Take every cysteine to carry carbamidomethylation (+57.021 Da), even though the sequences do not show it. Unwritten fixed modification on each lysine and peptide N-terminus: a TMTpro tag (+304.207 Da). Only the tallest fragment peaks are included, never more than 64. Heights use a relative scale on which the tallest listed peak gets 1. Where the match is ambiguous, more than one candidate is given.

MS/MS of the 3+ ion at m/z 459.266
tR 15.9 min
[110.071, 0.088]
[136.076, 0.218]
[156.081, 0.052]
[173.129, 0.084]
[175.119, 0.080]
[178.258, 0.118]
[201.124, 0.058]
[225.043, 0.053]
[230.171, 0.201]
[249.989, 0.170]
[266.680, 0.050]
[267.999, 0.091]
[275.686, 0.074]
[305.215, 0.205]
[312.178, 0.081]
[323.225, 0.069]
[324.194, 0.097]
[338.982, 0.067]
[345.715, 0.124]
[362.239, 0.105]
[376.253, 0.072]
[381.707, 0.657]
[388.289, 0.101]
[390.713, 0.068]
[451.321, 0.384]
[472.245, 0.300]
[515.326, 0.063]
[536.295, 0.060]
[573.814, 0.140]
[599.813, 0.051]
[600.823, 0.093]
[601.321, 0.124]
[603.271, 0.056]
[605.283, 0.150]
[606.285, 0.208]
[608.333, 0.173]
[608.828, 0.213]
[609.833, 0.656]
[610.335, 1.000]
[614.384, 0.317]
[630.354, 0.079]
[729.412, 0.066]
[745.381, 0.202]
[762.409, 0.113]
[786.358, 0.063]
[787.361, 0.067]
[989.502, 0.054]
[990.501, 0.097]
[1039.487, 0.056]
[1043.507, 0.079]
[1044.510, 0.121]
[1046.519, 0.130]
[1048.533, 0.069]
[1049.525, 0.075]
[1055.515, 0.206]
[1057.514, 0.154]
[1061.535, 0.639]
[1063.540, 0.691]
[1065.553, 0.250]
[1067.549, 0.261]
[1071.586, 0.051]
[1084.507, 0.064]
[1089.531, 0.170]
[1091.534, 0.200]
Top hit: ASPSDYK
ID confidence: strong, 90%
Other contenders: none
Molecular formula: C49[13C]14H100N10[15N]4O19 | Theoretical neutral mass: 1374.7640 Da | Cleavages seen: 4 of 6 | Species: Mus musculus | Observed mass: 1374.776 Da | Order not fixed by the main ion series: S2-S4
Matched peaks:
  136.08 Y immonium
  305.22 tag ion
  376.25 b1
  451.32 y1
  614.38 y2
  729.41 y3

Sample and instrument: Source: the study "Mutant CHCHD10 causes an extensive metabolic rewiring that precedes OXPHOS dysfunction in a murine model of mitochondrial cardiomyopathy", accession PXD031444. Sample: Mus musculus. Digested with trypsin. The instrument in this experiment was Orbitrap Fusion Lumos; ions were fragmented by HCD.